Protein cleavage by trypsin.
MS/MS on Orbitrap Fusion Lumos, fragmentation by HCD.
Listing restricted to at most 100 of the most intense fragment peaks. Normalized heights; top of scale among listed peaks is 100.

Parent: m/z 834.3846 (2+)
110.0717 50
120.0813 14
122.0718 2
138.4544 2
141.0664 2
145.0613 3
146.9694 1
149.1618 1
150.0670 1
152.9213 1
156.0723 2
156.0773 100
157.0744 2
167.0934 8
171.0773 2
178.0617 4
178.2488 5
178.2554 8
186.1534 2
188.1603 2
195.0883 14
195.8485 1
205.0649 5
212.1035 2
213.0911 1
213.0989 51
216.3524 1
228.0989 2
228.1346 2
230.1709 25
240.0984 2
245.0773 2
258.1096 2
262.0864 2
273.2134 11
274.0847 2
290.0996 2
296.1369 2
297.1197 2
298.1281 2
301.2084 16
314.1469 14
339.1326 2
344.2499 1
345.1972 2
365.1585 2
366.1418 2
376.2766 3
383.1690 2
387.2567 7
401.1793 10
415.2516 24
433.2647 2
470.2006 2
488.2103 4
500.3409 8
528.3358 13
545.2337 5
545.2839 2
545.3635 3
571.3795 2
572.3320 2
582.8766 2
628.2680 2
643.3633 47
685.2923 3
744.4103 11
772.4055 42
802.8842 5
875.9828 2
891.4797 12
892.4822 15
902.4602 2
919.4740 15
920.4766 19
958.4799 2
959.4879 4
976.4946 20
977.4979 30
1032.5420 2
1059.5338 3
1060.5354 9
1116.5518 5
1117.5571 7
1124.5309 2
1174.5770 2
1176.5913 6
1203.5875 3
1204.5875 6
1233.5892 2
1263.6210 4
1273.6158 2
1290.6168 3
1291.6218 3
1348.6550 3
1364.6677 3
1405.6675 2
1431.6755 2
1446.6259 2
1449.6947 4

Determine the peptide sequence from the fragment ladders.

A precursor at m/z 834.3846 with charge 2+ means a neutral mass of 1666.755 Da.

We read the y series from the C-terminus, starting from water plus a proton (19.018):
y1 156.0773: +137.0595 = H
y2 213.0989: +57.0216 = G
y3 314.1469: +101.0480 = T
y4 401.1793: +87.0324 = S
y5 488.2103: +87.0310 = S
y6 545.2337: +57.0234 = G
From the last y ion to the intact peptide (MH+): 1122.53 = a stretch that the mass alone does not identify

b ladder from the N-terminus, baseline proton = 1.007:
b1 301.2084: +300.2011 = A with the terminal +229.16
b2 415.2516: +114.0432 = N
b3 528.3358: +113.0842 = L/I
b4 643.3633: +115.0275 = D
b5 772.4055: +129.0422 = E
b6 919.4740: +147.0685 = F
b7 976.4946: +57.0206 = G

b 976.4946 plus y 545.2337 differs from the neutral mass plus two protons by 147.04 = M(+15.99)

The matching sequence is [+229.1629]-ANLDEFGM[+15.9949]GSSTGH, which has a calculated mass of 1666.746 Da. These steps cannot tell L from I.

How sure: confident
Annotation: 156.08 (y1), 213.10 (y2), 314.15 (y3), 401.18 (y4), 488.21 (y5), 545.23 (y6), 301.21 (b1), 415.25 (b2), 528.34 (b3), 643.36 (b4), 772.41 (b5), 919.47 (b6), 976.49 (b7), 195.09 (y2-H2O), 296.14 (y3-H2O), 383.17 (y4-H2O), 470.20 (y5-H2O), 628.27 (y7-CH4SO), 685.29 (y8-CH4SO), 366.14 (y8-H2O 2+), 958.48 (b7-H2O), 1059.53 (b8-CH4SO), 1116.55 (b9-CH4SO), 1203.59 (b10-CH4SO), 1290.62 (b11-CH4SO), 273.21 (a1), 387.26 (a2), 500.34 (a3), 744.41 (a5), 891.48 (a6), 145.06 (internal GS), 205.06 (internal GM[+15.9949]), 228.13 (internal NL), 245.08 (internal DE), 262.09 (internal GM[+15.9949]G), 110.07 (immonium H), 120.08 (immonium F), 230.17 (tag ion), 1117.56 (b9-CH4SO isotope), 1291.62 (b11-CH4SO isotope)